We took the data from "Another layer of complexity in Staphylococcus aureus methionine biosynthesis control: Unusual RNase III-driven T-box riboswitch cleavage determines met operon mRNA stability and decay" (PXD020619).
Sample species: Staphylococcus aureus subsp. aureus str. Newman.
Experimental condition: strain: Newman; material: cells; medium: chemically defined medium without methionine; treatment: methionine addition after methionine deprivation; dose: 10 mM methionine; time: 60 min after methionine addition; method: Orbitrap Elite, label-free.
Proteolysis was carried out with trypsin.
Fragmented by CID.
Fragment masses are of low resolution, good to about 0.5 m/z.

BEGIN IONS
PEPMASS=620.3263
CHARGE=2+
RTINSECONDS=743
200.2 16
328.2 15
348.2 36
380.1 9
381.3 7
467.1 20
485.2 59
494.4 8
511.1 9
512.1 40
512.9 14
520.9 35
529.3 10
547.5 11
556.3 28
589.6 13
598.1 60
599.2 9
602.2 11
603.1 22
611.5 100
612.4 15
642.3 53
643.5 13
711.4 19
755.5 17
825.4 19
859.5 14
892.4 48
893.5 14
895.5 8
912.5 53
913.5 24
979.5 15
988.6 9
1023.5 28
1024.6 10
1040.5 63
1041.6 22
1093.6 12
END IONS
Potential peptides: {"(cam)-AAQSNLIHSNK": "90%"}
Chemical formula: C51H86N18O18 | Monoisotopic mass: 1238.6367 Da | Explained intensity: 73% | Cleavages seen: 9 of 10 | Organism: Staphylococcus aureus | Measured neutral mass: 1238.638 Da
Peak labels:
- 200.2: b2
- 328.2: b3
- 348.2: y3
- 485.2: y4
- 511.1: b5-H2O
- 520.9: y9++
- 529.3: b5
- 556.3: y10++
- 611.5: parent-H2O++
- 642.3: b6
- 643.5: b6 M+1
- 711.4: y6
- 755.5: b7
- 825.4: y7
- 892.4: b8
- 893.5: b8 M+1
- 895.5: y8-NH3
- 912.5: y8
- 913.5: y8 M+1
- 979.5: b9
- 1023.5: y9-NH3
- 1024.6: y9-NH3 M+1
- 1040.5: y9
- 1041.6: y9 M+1
- 1093.6: b10 or y10-H2O